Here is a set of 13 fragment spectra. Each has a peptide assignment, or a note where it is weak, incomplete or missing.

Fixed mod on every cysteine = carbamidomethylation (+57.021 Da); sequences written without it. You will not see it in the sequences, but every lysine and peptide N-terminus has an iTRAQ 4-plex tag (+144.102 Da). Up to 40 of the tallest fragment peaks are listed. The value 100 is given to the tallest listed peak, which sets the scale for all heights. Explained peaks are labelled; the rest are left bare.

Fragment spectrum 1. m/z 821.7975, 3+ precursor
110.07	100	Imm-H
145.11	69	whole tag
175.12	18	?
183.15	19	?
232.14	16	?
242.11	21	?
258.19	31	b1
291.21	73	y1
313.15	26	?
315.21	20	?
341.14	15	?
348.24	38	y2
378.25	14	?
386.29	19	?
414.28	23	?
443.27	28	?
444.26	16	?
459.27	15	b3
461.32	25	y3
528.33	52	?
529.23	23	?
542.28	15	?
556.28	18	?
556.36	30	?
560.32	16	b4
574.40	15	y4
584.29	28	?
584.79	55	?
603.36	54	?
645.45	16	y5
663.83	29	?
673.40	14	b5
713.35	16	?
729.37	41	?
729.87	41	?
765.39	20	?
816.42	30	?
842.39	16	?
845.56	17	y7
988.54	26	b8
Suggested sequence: LSNTLSLDIHENHSLALLGK
Assignment confidence: 99%
Close rivals: none in contention
Modifications: only the fixed ones
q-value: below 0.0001
Order taken from the database: S2-N3, S6-D8, I9-H13, S14-L15

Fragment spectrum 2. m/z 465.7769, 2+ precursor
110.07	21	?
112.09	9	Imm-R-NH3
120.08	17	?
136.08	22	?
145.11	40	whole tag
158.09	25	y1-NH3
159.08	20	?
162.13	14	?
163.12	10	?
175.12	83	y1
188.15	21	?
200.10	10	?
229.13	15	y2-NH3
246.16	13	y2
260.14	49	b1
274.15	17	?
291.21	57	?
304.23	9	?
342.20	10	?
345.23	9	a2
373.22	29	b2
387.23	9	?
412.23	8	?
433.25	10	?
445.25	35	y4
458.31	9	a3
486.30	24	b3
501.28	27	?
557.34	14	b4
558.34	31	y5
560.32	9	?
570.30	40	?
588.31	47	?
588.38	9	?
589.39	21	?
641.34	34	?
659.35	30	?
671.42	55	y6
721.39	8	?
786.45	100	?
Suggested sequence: DLIAQAR
Assignment confidence: 85%
Close rivals: DLLAQAR [10%]
Modifications: only the fixed ones
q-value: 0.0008
Order taken from the database: none

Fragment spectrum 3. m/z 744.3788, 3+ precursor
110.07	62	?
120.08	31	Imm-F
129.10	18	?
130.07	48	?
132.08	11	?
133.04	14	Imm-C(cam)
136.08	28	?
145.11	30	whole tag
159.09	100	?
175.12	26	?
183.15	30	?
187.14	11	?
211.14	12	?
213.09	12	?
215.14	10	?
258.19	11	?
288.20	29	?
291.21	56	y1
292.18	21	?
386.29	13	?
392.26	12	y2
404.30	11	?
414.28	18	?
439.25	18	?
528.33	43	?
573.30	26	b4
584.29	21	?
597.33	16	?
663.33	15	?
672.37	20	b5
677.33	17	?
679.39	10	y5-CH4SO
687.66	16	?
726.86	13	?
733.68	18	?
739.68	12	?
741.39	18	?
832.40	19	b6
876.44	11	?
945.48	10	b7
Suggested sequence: ALEDVCIETIEAGFM[Oxidation]TK
Assignment confidence: 90%
Close rivals: none in contention
Modifications: oxidation on M15
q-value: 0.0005
Order taken from the database: A1-D4, E8-M15

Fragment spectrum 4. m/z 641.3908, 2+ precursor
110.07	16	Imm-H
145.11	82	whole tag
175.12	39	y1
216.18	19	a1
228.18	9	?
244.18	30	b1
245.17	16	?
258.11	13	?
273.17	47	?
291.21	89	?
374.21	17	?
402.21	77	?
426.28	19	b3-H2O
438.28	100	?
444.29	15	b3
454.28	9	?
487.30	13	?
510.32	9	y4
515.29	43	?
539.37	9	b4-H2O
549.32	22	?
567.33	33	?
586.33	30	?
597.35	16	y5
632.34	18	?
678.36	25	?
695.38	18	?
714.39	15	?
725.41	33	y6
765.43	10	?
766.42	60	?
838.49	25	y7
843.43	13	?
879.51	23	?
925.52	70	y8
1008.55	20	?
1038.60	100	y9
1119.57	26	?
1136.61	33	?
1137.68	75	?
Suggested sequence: VLSIQSHVVR
Assignment confidence: 99%
Close rivals: none in contention
Modifications: only the fixed ones
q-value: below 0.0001
Order taken from the database: H7-V9

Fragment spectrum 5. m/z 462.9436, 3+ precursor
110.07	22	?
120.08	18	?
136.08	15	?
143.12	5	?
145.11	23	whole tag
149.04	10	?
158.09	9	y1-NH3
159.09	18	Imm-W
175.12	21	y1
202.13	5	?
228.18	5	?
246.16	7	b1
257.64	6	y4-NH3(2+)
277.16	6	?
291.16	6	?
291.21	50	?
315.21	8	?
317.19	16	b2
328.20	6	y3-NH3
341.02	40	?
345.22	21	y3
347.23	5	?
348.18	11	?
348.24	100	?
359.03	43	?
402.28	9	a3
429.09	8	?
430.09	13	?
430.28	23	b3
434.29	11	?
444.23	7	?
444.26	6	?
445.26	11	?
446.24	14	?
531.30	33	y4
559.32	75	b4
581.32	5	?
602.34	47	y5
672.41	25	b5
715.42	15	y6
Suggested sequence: TAIEILAWGLR
Assignment confidence: 99%
Close rivals: none in contention
Modifications: only the fixed ones
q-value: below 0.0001
Order taken from the database: G9-L10

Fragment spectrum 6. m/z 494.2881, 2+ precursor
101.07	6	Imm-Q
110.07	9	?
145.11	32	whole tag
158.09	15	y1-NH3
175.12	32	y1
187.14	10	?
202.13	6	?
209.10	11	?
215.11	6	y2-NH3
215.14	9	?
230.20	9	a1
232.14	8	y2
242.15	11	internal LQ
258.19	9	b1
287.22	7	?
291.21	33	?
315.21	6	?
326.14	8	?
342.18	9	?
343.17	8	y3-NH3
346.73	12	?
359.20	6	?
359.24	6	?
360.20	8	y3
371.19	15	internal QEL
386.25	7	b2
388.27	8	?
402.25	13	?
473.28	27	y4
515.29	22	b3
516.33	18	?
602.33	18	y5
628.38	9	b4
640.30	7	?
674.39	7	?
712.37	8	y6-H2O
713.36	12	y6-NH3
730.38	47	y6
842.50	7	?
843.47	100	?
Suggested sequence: LQELQGR
Assignment confidence: 98%
Close rivals: none in contention
Modifications: only the fixed ones
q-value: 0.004
Order taken from the database: none

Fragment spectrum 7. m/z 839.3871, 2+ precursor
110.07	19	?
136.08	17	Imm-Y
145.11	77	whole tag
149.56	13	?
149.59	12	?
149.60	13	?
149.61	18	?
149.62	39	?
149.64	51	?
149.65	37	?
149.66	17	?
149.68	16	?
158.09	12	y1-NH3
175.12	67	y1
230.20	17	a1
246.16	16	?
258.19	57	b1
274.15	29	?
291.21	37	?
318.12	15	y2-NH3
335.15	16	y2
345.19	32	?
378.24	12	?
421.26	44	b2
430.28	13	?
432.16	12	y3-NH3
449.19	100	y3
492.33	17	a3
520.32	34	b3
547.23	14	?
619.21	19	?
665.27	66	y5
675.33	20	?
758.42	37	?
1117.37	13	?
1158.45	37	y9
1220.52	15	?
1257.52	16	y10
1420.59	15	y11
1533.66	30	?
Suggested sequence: LYVYNTDTDNCR
Assignment confidence: 99%
Close rivals: none in contention
Modifications: only the fixed ones
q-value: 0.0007
Order taken from the database: Y4-D7, T8-D9

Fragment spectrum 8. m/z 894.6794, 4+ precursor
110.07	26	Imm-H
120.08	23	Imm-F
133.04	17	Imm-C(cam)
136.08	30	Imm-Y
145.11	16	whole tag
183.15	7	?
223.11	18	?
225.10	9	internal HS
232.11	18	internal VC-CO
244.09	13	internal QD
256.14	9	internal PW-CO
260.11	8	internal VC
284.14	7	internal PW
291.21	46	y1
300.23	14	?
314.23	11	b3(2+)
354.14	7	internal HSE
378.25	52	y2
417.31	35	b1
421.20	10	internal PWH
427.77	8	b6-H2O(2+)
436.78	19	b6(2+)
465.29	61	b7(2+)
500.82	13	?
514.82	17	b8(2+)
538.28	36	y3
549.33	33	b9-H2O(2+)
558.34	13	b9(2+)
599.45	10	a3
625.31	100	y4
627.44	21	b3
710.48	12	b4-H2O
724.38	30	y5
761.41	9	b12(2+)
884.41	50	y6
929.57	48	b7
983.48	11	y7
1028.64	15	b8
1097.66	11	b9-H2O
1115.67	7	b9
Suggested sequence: KPITSGGVSYQDQPWHSECFVCVSCSK
Assignment confidence: 99%
Close rivals: none in contention
Modifications: only the fixed ones
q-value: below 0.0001
Order taken from the database: P2-I3, T4-G6, Y10-D12, Q13-F20

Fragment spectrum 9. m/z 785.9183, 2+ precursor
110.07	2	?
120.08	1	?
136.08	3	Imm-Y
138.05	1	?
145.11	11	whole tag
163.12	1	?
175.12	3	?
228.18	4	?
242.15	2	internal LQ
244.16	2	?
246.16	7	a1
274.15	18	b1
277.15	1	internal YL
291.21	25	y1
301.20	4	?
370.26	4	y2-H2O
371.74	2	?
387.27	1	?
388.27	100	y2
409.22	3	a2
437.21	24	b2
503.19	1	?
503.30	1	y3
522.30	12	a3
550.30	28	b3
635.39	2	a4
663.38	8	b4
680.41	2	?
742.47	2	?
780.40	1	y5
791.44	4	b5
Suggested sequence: EYLLQYNDPK
Assignment confidence: 99%
Close rivals: none in contention
Modifications: only the fixed ones
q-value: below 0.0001
Order taken from the database: Y6-N7

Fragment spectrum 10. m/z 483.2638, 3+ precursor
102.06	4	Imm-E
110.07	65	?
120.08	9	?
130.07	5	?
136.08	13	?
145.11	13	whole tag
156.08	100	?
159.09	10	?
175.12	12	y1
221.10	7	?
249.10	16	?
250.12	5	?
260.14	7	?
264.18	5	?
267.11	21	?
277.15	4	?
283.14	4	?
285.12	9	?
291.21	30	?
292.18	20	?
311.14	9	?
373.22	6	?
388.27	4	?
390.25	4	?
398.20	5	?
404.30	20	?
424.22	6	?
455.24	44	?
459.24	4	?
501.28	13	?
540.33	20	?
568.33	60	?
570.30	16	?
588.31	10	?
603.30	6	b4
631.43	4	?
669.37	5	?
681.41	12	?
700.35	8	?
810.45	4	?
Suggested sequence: LSEEVSELELR
Assignment confidence: 60%
Close rivals: another sequence or form [40%]

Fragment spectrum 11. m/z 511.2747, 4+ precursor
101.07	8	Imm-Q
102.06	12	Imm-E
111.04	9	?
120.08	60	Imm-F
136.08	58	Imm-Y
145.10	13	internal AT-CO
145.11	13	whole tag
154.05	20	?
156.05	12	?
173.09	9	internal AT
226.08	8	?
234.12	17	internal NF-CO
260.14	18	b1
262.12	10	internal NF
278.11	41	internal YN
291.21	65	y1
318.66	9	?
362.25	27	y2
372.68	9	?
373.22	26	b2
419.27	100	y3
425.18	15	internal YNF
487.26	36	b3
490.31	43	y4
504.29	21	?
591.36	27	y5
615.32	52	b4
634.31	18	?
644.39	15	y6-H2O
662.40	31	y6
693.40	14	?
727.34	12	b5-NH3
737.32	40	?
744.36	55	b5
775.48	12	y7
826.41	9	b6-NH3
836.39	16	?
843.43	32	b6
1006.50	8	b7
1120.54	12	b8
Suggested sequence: DINQEVYNFLATAGAK
Assignment confidence: 99%
Close rivals: none in contention
Modifications: only the fixed ones
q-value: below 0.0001
Order taken from the database: none

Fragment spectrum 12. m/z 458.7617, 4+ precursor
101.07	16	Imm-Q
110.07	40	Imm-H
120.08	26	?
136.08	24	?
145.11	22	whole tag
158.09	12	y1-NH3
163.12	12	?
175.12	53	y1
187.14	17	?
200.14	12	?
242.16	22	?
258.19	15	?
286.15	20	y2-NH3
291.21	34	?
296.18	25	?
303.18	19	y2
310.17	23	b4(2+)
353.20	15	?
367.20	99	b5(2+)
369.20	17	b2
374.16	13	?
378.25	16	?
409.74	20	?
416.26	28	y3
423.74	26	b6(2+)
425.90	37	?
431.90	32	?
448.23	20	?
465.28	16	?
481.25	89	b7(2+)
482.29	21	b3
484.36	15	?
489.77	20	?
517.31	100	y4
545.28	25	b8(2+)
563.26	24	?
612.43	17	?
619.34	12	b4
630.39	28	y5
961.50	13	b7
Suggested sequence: SHLHNIDQLLTLQR
Assignment confidence: 99%
Close rivals: none in contention
Modifications: only the fixed ones
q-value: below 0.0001
Order taken from the database: S1-H2

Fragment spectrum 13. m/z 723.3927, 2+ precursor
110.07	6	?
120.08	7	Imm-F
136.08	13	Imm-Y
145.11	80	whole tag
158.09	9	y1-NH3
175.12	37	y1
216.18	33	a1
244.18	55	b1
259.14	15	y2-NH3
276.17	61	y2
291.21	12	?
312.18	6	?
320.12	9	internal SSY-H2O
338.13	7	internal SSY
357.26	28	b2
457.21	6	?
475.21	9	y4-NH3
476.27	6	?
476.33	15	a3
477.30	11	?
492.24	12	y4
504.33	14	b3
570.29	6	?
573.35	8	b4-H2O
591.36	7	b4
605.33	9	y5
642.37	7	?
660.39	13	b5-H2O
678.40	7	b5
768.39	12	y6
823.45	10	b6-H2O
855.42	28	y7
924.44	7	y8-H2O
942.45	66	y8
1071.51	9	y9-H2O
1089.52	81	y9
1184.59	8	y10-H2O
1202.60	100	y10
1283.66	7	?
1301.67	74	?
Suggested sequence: VLFSSYLSETR
Assignment confidence: 99%
Close rivals: none in contention
Modifications: only the fixed ones
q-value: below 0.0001
Order taken from the database: S8-E9

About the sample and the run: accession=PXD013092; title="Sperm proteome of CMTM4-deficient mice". Sample organism: Mus musculus. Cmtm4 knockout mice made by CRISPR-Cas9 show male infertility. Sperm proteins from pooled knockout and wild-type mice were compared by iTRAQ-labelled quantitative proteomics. Sample conditions: material: sperm; itraq mix: Cmtm4 knockout and wild type. Proteolytic enzyme: trypsin. Analysis was carried out on Q Exactive.